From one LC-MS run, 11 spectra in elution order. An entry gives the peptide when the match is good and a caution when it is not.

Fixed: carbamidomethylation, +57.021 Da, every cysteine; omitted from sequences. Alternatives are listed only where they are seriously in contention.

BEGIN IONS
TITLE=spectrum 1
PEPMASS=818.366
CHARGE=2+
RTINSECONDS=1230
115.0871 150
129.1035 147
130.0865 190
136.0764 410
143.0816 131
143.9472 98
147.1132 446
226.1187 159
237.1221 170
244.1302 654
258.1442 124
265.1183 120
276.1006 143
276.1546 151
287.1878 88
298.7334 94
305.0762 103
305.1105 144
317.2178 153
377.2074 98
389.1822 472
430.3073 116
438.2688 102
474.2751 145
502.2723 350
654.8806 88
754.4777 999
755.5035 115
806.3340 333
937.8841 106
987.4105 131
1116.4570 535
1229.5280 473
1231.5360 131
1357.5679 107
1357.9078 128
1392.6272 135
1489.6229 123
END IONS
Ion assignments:
a2 115.0871
y1-H2O 129.1035
y1-NH3 130.0865
imm. Y 136.0764
b2 143.0816
y1 147.1132
b3-H2O 226.1187
int TY-CO 237.1221
b3 244.1302
y2-H2O 258.1442
int TY 265.1183
y2 276.1546
y3 377.2074
b4-H2O 389.1822
b5-H2O 502.2723
y10 1116.4570
y11 1229.5280
y12 1392.6272
b14 1489.6229
Best hit: AATYIECTAAGQTEK and a sodium ion in place of a proton (+21.982 Da), position not fixed by the fragments (highly likely, 90%)
Protein's organism: Sordaria macrospora

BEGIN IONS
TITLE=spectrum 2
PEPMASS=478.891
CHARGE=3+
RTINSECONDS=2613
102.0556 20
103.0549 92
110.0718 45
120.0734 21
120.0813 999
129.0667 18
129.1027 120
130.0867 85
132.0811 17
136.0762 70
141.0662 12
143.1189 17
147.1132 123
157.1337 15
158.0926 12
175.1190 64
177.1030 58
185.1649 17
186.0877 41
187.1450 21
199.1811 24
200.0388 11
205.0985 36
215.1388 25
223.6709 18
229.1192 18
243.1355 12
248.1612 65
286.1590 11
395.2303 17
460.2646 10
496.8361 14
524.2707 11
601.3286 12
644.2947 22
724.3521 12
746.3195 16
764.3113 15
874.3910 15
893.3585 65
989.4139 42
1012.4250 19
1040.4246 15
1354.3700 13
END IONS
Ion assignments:
imm. E 102.0556
imm. F 120.0813
int GA 129.0667
y1-H2O 129.1027
y1-NH3 130.0867
y1 147.1132
a2 177.1030
int GGA 186.0877
b2 205.0985
int LD 229.1192
y2 248.1612
y3 395.2303
y4 524.2707
y13++ 644.2947
y6 746.3195
y8 874.3910
y9 989.4139
b11 1040.4246
Best hit: FGGALDGAAEEFTK + a sodium ion in place of a proton (+21.982 Da) (site open) (highly likely, 90%)
Protein's organism: Sordaria macrospora

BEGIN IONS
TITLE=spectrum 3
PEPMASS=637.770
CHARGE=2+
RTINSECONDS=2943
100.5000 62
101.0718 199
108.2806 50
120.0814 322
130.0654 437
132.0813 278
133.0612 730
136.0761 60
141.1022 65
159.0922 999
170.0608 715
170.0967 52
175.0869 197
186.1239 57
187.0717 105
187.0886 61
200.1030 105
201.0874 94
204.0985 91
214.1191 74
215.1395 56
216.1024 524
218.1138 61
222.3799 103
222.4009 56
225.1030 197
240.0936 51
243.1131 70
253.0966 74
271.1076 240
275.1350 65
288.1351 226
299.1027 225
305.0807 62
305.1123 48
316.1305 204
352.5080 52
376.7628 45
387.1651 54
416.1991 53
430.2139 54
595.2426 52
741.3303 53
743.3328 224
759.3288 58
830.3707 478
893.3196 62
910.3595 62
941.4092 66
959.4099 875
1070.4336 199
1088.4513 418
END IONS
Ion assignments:
imm. Q 101.0718
imm. F 120.0814
imm. W 159.0922
y2-H2O 200.1030
y2-NH3 201.0874
y2 218.1138
int E(+21.98)F-CO 271.1076
a2 288.1351
int E(+21.98)F 299.1027
b2 316.1305
b7-H2O 741.3303
y7 743.3328
b7 759.3288
y8 830.3707
b8 910.3595
y9-H2O 941.4092
y9 959.4099
y10-H2O 1070.4336
y10 1088.4513
Best hit: WEESGAVEFQA with a sodium ion in place of a proton (+21.982 Da); the site is not settled (highly likely, 90%)
Protein's organism: Sordaria macrospora

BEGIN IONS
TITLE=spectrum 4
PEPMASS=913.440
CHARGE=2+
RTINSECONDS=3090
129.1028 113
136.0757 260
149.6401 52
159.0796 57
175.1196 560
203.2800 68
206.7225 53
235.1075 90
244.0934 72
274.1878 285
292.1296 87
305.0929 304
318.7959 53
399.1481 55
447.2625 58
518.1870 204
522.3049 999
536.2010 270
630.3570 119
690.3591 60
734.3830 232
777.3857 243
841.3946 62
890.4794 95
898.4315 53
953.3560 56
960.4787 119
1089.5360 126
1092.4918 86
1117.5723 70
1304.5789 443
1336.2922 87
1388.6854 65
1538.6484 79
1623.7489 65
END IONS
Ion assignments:
imm. Y 136.0757
y1 175.1196
int SF 235.1075
int QD 244.0934
int YQ 292.1296
b4-H2O 518.1870
y4 522.3049
b4 536.2010
y6 734.3830
y7 890.4794
y8-NH3 960.4787
y9-NH3 1089.5360
b9 1092.4918
b11 1304.5789
y12-NH3 1388.6854
Best hit: (+27.99)-TYQDLAESRPDSFIR (less likely, 35%); else none of these (more likely than not, 65%)

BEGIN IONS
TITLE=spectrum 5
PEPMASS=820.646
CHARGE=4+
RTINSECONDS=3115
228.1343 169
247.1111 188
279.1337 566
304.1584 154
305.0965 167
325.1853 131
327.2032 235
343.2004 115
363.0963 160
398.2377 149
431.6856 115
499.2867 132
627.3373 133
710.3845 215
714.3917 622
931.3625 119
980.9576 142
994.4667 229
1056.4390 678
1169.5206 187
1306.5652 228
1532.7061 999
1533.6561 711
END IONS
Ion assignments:
int VQ 228.1343
y2 304.1584
b3 327.2032
int CSD 363.0963
b4 398.2377
b5 499.2867
b7 627.3373
b8-H2O 710.3845
y17++ 980.9576
y9 1056.4390
y10 1169.5206
y11 1306.5652
y13 1532.7061
Best hit: VVQATGATIQSTCSDILPEHLGTCGTFEER selected as M+2 (highly likely, 85%); else none of these (less likely, 15%)
Molecular formula: C137H221N39O50S2
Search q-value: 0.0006
Protein's organism: Sordaria macrospora
Residues whose order the peaks leave open: V1-Q3, G6-A7, T8-C13, S14-L17, P18-E19, G22-E28, E29-R30

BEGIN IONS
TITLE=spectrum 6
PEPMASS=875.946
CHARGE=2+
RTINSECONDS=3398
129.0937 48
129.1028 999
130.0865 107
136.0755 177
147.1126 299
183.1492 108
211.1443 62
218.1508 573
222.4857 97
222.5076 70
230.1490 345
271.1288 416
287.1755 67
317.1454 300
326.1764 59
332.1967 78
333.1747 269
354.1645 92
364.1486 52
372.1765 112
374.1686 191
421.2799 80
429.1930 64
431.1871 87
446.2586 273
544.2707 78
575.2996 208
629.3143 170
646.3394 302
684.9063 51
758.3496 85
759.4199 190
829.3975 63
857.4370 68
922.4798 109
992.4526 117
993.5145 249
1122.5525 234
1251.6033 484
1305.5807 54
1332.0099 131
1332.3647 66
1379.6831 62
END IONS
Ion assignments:
y1-H2O 129.1028
y1-NH3 130.0865
imm. Y 136.0755
y1 147.1126
y2 218.1508
int TK 230.1490
b2 271.1288
y3 333.1747
b3-H2O 354.1645
int EAY 364.1486
b3 372.1765
int AELD 429.1930
y4 446.2586
b9-H2O++ 544.2707
y5 575.2996
b5 629.3143
y6 646.3394
b6 758.3496
y7 759.4199
b7 829.3975
y8 922.4798
b8 992.4526
y9 993.5145
y10 1122.5525
y11 1251.6033
y12 1379.6831
Best hit: (+27.99)-ELTKEEAYIAELDAK (highly likely, 85%); else none of these (less likely, 15%)
Molecular formula: C77H123N17O29
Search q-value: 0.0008
Protein's organism: Sordaria macrospora
Residues whose order the peaks leave open: E1-L2

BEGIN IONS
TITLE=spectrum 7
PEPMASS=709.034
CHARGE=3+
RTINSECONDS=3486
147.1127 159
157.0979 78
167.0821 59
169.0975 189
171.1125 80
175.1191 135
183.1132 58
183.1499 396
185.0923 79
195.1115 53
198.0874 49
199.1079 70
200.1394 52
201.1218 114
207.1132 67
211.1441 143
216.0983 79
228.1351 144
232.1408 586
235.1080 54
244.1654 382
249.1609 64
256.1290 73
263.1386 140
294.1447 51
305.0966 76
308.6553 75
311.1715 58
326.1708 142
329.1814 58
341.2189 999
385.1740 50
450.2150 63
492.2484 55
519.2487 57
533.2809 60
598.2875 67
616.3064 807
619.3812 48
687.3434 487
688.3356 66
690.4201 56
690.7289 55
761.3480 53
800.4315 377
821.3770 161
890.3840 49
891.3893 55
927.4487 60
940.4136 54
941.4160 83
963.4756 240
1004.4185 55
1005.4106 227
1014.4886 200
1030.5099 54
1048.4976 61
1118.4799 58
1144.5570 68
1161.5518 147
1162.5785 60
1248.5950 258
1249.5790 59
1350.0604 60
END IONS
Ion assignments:
y1 175.1191
b2-H2O 198.0874
b2 216.0983
y2 232.1408
y6++ 308.6553
b3-H2O 311.1715
b3 329.1814
int INL 341.2189
int PTAD 385.1740
b4 492.2484
y5 519.2487
y6-H2O 598.2875
y6 616.3064
y7 687.3434
y8 800.4315
b7 821.3770
y9 963.4756
b9-H2O 1030.5099
b9 1048.4976
b10-NH3 1144.5570
Best hit: QSLYSQNINLYLAPTADGR selected as M+1 (almost certain, 98%)
Molecular formula: C93H146N26O31
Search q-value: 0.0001
Protein's organism: Sordaria macrospora
Residues whose order the peaks leave open: Q1-S2, S5-N7, I8-N9, T15-D17

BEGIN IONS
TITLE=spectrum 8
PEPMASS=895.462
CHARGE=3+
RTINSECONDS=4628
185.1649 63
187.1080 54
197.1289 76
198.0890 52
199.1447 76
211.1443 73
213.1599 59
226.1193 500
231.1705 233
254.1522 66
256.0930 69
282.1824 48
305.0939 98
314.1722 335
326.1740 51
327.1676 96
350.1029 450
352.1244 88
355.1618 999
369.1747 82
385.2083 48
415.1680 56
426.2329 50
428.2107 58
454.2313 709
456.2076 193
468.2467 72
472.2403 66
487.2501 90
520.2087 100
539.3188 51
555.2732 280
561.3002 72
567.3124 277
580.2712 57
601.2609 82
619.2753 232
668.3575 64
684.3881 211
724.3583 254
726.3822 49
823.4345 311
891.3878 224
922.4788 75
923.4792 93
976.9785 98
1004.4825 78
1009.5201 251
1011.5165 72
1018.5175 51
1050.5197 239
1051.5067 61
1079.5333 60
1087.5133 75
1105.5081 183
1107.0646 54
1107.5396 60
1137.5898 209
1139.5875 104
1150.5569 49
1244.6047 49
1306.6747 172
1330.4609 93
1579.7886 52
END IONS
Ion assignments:
b2 199.1447
b3 314.1722
b4 385.2083
b5-H2O 454.2313
b5 472.2403
y5 561.3002
b6-H2O 567.3124
y6 724.3583
y7 823.4345
y18++ 976.9785
y9 1009.5201
y19++ 1050.5197
b10 1079.5333
y20++ 1107.0646
y10 1137.5898
Best hit: VVDASIFPVEPSGNIQSVVYSVAER plus a sodium ion in place of a proton (+21.982 Da), site not determined (highly likely, 90%)
Protein's organism: Sordaria macrospora

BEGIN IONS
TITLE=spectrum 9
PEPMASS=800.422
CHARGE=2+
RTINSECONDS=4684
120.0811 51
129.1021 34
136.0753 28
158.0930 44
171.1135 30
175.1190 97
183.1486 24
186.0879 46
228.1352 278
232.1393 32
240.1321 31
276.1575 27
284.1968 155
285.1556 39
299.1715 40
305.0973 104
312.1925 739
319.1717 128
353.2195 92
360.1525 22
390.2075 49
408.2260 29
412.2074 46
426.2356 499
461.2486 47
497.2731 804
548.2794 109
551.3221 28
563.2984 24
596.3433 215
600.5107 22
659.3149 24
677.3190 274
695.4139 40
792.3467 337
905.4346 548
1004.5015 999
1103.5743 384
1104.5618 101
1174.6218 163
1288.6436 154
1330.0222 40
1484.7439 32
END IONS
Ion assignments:
y1-NH3 158.0930
a2 171.1135
y1 175.1190
int NA 186.0879
int LN 228.1352
y2 232.1393
a3 284.1968
int NAV 285.1556
int LNA 299.1715
b3 312.1925
y3 319.1717
y4 390.2075
b4-H2O 408.2260
b4 426.2356
y5 461.2486
b5 497.2731
y6 548.2794
b6 596.3433
y7-H2O 659.3149
y7 677.3190
b7 695.4139
y8 792.3467
y9 905.4346
y10 1004.5015
y11 1103.5743
y12 1174.6218
y13 1288.6436
Best hit: (+27.99)-GLLNAVVIDESAASGR (highly likely, 85%); else none of these (less likely, 15%)
Molecular formula: C67H114N20O25
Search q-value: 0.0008
Protein's organism: Sordaria macrospora
Residues whose order the peaks leave open: G1-L3

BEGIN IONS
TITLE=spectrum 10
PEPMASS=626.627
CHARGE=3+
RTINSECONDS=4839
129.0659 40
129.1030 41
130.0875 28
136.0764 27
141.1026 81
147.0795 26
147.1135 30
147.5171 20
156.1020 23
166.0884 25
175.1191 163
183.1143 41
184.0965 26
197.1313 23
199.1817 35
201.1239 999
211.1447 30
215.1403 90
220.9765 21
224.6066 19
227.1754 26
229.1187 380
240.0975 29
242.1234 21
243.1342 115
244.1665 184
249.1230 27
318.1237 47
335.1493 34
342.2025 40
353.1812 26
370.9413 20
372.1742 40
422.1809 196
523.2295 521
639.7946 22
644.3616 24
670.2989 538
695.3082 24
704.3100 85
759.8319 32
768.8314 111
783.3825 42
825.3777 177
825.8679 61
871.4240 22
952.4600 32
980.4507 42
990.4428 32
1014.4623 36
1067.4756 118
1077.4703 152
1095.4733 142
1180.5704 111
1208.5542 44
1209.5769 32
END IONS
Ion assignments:
y1 175.1191
int LL-CO 199.1817
a2 201.1239
int LE-CO 215.1403
int LL 227.1754
b2 229.1187
int LE 243.1342
int FT 249.1230
y2-NH3 318.1237
y2 335.1493
b3 342.2025
int LEE 372.1742
y3 422.1809
y4 523.2295
y11++ 639.7946
y5 670.2989
y12-H2O++ 695.3082
y12++ 704.3100
y13-H2O++ 759.8319
y13++ 768.8314
y6 783.3825
y14++ 825.3777
b9-H2O 990.4428
y9 1014.4623
b10-H2O 1077.4703
b10 1095.4733
a11 1180.5704
b11 1208.5542
Best hit: DLLEEIEGSSLFTSCR with a sodium ion in place of a proton (+21.982 Da) (unlocalised) (highly likely, 90%)
Protein's organism: Sordaria macrospora

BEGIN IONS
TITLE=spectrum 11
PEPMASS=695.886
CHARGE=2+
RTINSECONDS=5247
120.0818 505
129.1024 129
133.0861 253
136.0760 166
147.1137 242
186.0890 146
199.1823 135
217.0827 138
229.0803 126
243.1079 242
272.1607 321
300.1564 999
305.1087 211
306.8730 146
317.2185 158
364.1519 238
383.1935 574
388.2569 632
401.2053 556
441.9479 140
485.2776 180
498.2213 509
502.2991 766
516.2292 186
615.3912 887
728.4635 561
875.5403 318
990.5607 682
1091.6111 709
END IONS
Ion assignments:
imm. F 120.0818
y1-H2O 129.1024
y1 147.1137
int NA 186.0890
int TD 217.0827
int NAG 243.1079
a3 272.1607
b3 300.1564
y3 317.2185
int TDF 364.1519
b4-H2O 383.1935
y4 388.2569
b4 401.2053
y5-NH3 485.2776
b5-H2O 498.2213
y5 502.2991
b5 516.2292
y6 615.3912
y7 728.4635
y8 875.5403
y9 990.5607
y10 1091.6111
Best hit: (+27.99)-SALTDFLINAGIK (highly likely, 90%)
Molecular formula: C63H103N15O20
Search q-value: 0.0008
Protein's organism: Sordaria macrospora
Residues whose order the peaks leave open: S1-L3, G11-I12

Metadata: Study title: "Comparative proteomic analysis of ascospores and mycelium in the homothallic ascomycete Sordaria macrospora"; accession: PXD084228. Derived from Sordaria macrospora. Conditions of this sample: genotype: wild type; medium: SWG medium. The digest was prepared with trypsin. Spectra were acquired by HCD fragmentation; the instrument was Q Exactive HF.